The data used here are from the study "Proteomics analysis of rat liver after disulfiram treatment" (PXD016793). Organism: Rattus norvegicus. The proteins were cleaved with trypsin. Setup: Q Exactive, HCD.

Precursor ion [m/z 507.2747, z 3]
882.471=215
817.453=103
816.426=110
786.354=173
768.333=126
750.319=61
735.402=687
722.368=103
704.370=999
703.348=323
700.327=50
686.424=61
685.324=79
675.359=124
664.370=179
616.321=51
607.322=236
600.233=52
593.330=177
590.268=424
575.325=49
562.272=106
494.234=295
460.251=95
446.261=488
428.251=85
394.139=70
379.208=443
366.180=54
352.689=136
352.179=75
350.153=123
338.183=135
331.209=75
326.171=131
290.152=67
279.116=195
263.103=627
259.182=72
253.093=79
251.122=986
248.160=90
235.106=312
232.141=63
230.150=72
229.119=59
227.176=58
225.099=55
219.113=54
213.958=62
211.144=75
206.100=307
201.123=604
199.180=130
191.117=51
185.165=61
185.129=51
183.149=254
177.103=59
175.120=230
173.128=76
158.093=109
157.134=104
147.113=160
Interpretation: LSHDHLLPLDFGR, secure
Modifications: none; Molecular formula: C69H106N20O19; Precursor error: +5.2 ppm; Share of listed intensity explained: 40%; Protein match: Transferrin receptor protein 2 (Tfr2, B2GUY2); Species: Rattus norvegicus; Observed mass: 1518.802 Da
Peak assignments: 175.120 [y1] | 232.141 [y2] | 379.208 [y3] | 494.234 [y4] | 607.322 [y5] | 704.370 [y6] | 352.689 [y6++] | 817.453 [y7] | 201.123 [b2] | 338.183 [b3] | 590.268 [b5] | 703.348 [b6] | 352.179 [b6++] | 816.426 [b7] | 158.093 [y1-NH3] | 173.128 [a2] | 562.272 [a5] | 675.359 [a6] | 326.171 [internal PLD] | 366.180 [internal DHL]
Another precursor seems to contribute: MFAAFPTTK [z=2] - 147.113 [y1] | 248.160 [y2] | 279.116 [b2] | 350.153 [b3] | 446.261 [y4] | 593.330 [y5] | 664.370 [y6] | 735.402 [y7] | 882.471 [y8]